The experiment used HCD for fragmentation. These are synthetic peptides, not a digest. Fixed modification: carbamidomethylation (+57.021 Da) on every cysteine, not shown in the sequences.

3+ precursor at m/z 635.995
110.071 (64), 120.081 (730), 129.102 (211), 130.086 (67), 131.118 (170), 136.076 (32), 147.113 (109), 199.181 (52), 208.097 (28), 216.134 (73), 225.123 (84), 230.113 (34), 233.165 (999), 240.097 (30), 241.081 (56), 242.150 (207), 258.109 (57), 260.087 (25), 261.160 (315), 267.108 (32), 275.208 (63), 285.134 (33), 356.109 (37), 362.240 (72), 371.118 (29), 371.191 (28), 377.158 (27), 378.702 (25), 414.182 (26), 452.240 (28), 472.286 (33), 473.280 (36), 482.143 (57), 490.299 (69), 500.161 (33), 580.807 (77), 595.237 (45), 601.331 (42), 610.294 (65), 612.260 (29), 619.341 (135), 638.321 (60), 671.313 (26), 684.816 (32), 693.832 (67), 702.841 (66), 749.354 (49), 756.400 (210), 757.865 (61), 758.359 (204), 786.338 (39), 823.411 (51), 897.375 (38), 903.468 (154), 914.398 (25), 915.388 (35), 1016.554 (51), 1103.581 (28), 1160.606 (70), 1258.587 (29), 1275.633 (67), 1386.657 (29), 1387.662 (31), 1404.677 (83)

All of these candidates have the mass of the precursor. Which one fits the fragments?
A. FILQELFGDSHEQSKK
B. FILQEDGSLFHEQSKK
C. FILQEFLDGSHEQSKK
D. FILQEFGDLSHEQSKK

Choice B (FILQEDGSLFHEQSKK).

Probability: 99%
What each peak is: 110.071 -> imm H | 120.081 -> imm F | 129.102 -> y1-18 | 130.086 -> y1-17 | 147.113 -> y1 | 216.134 -> SK internal | 230.113 -> QE-28 internal | 233.165 -> a2 | 240.097 -> QE-18 internal | 242.150 -> LQ internal | 258.109 -> QE internal | 260.087 -> DGS internal | 261.160 -> b2 | 267.108 -> HE internal | 275.208 -> y2 | 285.134 -> FH internal | 362.240 -> y3 | 371.191 -> LQE internal | 378.702 -> y6^2 | 452.240 -> y7^2 | 472.286 -> y4-18 | 490.299 -> y4 | 580.807 -> y10^2 | 601.331 -> y5-18 | 619.341 -> y5 | 638.321 -> y11^2 | 693.832 -> y12-18^2 | 702.841 -> y12^2 | 756.400 -> y6 | 757.865 -> y13-18^2 | 758.359 -> y13-17^2 | 823.411 -> y14^2 | 903.468 -> y7 | 1016.554 -> y8 | 1103.581 -> y9 | 1160.606 -> y10 | 1275.633 -> y11 | 1386.657 -> y12-18 | 1387.662 -> y12-17 | 1404.677 -> y12